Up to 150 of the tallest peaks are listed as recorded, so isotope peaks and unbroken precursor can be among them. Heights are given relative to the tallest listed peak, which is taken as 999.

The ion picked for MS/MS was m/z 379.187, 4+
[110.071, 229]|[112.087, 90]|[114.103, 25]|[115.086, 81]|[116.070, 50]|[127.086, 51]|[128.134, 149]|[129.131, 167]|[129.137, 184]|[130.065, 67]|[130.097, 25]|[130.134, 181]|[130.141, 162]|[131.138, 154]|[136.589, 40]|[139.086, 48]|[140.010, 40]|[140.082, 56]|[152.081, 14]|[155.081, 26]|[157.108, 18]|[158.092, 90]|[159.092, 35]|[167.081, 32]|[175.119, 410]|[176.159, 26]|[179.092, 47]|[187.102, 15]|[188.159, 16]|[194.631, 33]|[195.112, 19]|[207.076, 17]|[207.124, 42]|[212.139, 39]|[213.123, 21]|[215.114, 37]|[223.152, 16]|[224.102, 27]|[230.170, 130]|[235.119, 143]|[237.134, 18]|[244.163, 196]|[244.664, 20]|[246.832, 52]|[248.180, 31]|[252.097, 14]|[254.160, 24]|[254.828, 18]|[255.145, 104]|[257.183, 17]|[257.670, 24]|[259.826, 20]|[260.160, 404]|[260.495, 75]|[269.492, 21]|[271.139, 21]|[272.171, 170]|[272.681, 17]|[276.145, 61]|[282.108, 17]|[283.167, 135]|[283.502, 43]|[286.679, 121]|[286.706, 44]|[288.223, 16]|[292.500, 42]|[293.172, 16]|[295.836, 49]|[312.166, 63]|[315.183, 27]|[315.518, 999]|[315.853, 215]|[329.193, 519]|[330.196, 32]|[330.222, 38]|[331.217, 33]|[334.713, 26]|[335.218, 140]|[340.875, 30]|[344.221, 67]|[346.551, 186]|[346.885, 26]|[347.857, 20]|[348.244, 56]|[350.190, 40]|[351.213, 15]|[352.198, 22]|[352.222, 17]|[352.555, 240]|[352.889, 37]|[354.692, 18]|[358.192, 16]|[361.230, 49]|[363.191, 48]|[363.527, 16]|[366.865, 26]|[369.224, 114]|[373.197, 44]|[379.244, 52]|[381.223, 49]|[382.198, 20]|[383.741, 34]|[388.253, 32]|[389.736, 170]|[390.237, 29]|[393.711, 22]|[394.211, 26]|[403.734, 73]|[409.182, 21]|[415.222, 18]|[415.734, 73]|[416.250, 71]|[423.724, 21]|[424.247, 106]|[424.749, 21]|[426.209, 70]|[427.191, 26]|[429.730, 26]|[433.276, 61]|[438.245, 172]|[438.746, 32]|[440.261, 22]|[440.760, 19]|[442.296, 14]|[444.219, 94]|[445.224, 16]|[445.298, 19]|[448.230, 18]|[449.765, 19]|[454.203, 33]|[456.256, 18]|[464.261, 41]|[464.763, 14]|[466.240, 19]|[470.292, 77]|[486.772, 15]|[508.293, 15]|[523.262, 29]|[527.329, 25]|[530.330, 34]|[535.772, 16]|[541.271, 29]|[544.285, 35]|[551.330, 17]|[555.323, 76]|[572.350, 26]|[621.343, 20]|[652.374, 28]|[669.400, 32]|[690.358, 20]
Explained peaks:
* 175.12 = y1 +R
* 272.17 = y2 +P
* 136.59 = y2^2+
* 329.19 = y3 +G
* 444.22 = y4 +D
* 541.27 = y5 +P
* 271.14 = y5^2+
* 416.25 = b1 +(+229.16)-W
* 572.35 = b2 +R
* 286.68 = b2^2+
* 669.40 = b3 +P
* 403.73 = b4^2+ +H
* 269.49 = b4^3+
* 157.11 = y1-H2O
* 158.09 = y1-NH3
* 254.16 = y2-H2O
* 255.15 = y2-NH3
* 312.17 = y3-NH3
* 426.21 = y4-H2O
* 427.19 = y4-NH3
* 523.26 = y5-H2O
* 555.32 = b2-NH3
* 652.37 = b3-NH3
* 438.25 = b5-H3PO4^2+
* 486.77 = b6-H3PO4^2+
* 544.29 = b7-H3PO4^2+
* 388.25 = a1
* 354.69 = prec-H3PO4^4+
* 110.07 = immonium H
* 112.09 = immonium R-NH3
* 159.09 = immonium W
* 230.17 = whole tag
* 128.13 = reporter
* 129.13 = reporter
* 129.14 = reporter
* 130.13 = reporter
* 130.14 = reporter
* 131.14 = reporter
* 330.20 = y3 isotope
* 438.75 = b5-H3PO4^2+ isotope
* 445.22 = y4 isotope
Interpretation: (+229.16)-WRPHS(+79.97)PDGPR (99%)
Modified residues: a TMT 6/10/11-plex tag on the N-terminus and phosphorylation on S5
Formula: C61[13C]4H98N20[15N]O19P
Explained intensity: 40%
Protein match: GRB10-interacting GYF protein 2 (GIGYF2, Q6Y7W6)
Protein positions: 232-241
Measured neutral mass: 1512.719 Da
Stretches of unproven order: none

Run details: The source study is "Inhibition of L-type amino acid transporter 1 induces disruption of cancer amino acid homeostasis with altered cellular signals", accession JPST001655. The analysed material came from Homo sapiens. Experimental condition: material: biliary tract cancer cells; strain: KKU-213; time: 30 min; extract: Fe(III)-IMAC phosphopeptide enrichment. Protease for the digest: trypsin. Instrument for these spectra: Q Exactive.